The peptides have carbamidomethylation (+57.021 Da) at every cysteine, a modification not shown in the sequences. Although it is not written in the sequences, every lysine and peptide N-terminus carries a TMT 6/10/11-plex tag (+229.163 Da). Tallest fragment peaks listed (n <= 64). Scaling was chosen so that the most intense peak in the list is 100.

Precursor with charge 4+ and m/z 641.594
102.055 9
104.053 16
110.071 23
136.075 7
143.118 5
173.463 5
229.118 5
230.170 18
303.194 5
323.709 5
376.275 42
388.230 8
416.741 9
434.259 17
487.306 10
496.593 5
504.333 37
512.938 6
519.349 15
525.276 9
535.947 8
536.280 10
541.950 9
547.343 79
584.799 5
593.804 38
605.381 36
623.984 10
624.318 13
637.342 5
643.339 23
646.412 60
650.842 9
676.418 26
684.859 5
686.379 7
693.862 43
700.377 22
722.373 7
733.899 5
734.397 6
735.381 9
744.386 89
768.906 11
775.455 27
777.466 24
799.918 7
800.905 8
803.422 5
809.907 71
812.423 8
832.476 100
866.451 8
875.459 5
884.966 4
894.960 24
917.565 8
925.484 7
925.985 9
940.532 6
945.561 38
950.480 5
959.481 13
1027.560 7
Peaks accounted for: no assignments
Assignment: not identified

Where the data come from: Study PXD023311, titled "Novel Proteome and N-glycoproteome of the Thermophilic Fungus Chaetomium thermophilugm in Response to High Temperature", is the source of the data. Sample: Thermochaetoides thermophila. Experimental condition: strain: CGMCC 3.17990; material: mycelium; medium: CCM medium; time: 3 days growth; temperature: 30, 50 and 55 °C mixed in one TMT set; fraction: 17. The protease here was trypsin. The peptide ions were fragmented by HCD; the mass spectrometer was Q Exactive Plus.